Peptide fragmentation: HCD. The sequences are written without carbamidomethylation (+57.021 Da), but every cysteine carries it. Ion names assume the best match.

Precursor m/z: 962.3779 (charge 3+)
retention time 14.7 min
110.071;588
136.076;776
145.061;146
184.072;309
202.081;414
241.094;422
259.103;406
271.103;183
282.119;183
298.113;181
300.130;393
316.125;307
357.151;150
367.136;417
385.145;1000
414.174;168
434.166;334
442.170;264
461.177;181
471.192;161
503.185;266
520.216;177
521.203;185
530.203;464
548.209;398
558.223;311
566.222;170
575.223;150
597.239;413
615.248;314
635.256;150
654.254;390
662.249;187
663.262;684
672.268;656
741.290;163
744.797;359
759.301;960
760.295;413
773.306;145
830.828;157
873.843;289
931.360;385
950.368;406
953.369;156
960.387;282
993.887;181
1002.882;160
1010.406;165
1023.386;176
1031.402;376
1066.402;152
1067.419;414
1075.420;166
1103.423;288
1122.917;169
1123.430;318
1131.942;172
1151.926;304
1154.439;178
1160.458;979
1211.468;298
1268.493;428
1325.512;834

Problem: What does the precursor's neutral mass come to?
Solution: By the relation M = (m/z − 1.00728) × 3, M is 2884.112 Da.

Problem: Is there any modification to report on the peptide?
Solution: Negative.

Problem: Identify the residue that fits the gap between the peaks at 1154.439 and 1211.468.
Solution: A difference of 57.029 is observed; it matches glycine (G), residue mass 57.021.

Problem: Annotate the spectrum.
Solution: 300.130 is y3 | 357.151 is y4 | 414.174 is y5 | 471.192 is y6 | 558.223 is y7 | 615.248 is y8 | 672.268 is y9 | 759.301 is y10 | 953.369 is y12 | 1010.406 is y13 | 1067.419 is y14 | 1154.439 is y15 | 1211.468 is y16 | 1268.493 is y17 | 1325.512 is y18 | 663.262 is y18^2+ | 744.797 is y19^2+ | 773.306 is y20^2+ | 873.843 is y23^2+ | 1002.882 is y27^2+ | 1031.402 is y28^2+ | 1103.423 is y30^2+ | 1131.942 is y31^2+ | 1160.458 is y32^2+ | 202.081 is b3 | 259.103 is b4 | 316.125 is b5 | 566.222 is b7 | 145.061 is y2-H2O | 282.119 is y3-H2O | 597.239 is y8-H2O | 654.254 is y9-H2O | 741.290 is y10-H2O | 993.887 is y27-H2O^2+ | 1122.917 is y31-H2O^2+ | 184.072 is b3-H2O | 241.094 is b4-H2O | 298.113 is b5-H2O | 385.145 is b6-H2O | 548.209 is b7-H2O | 662.249 is b9-H2O | 950.368 is b13-H2O | 110.071 is imm H | 136.076 is imm Y

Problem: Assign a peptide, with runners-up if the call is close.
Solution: GGSGGSYGGGSGSGGGSGGGYGGGSGGGHSGGSGGGHSG (99%)

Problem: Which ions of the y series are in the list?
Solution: y3, y4, y5, y6, y7, y8, y9, y10, y12, y13, y14, y15, y16, y17, y18, y19, y20, y23, y27, y28, y30, y31 and y32.

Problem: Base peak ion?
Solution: The peak at m/z 385.145 is the ion b6-H2O, which here means the first 6 residues (GGSGGS), charge 1+ after loss of water.

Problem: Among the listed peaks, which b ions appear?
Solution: b3, b4, b5 and b7.

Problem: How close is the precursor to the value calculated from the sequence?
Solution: Error in ppm: +3.6 (calculated m/z 962.3744).